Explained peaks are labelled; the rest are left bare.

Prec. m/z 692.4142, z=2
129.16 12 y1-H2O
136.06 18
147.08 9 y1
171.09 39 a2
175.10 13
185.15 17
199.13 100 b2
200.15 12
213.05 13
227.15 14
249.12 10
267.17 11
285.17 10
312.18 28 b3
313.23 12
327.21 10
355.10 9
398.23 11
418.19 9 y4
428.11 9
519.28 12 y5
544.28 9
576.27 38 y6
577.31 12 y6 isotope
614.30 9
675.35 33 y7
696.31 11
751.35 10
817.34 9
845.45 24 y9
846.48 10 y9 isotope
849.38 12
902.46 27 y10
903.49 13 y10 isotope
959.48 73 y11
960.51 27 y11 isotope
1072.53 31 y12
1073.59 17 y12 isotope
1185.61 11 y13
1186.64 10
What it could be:
1) VVILGGGIVGTEAAK [very high, 99%]
Chemical formula: C62H110N16O19; Calculated mass: 1382.8133 Da; Mass error: +0.4 ppm; Explained intensity: 69%; Cleavages seen: 10 of 14; Order not fixed by the main ion series: G7-I8, E12-A14

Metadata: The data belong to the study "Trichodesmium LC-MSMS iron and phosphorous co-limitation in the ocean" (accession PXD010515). The analysed material came from Trichodesmium erythraeum IMS101. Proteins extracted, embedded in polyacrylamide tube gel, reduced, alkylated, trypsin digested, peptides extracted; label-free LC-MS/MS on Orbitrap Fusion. Sample details: strain: IMS101. The sample was digested using trypsin. Tandem mass spectra were obtained on Orbitrap Fusion. Fragments were measured at unit resolution, so match them within 0.5 m/z.